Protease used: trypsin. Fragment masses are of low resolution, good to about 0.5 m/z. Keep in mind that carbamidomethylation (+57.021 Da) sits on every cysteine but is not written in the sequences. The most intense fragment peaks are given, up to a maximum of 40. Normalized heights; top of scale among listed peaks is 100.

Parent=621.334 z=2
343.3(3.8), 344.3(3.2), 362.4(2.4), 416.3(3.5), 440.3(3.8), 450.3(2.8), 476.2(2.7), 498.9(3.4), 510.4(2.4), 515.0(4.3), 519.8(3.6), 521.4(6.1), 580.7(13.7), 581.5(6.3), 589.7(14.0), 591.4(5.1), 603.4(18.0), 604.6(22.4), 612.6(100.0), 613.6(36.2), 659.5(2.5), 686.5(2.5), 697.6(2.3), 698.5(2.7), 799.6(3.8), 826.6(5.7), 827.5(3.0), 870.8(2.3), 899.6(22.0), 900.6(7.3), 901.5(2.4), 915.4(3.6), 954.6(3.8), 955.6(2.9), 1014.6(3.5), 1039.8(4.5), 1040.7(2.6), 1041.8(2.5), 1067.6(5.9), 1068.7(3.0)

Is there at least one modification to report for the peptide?
Yes, record methylation on E5.

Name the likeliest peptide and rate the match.
* VSRPE[+14.0157]NEQLR (confidence 0.85)

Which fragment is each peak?
  343.3 b3
  416.3 y3
  440.3 b4
  612.6 parent-H2O^2
  659.5 y5
  826.6 b7
  827.5 b7 isotope
  899.6 y7
  900.6 y7 isotope
  954.6 b8
  955.6 b8 isotope
  1067.6 b9
  1068.7 b9 isotope

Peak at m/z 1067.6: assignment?
The annotation at m/z 1067.6 is b9, which stands for the first 9 residues (VSRPENEQL), charge 1+.

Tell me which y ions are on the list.
y3, y5 and y7.

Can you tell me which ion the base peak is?
The peak at m/z 612.6 is the ion parent-H2O^2, which here means the whole peptide after loss of water.

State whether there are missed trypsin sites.
None.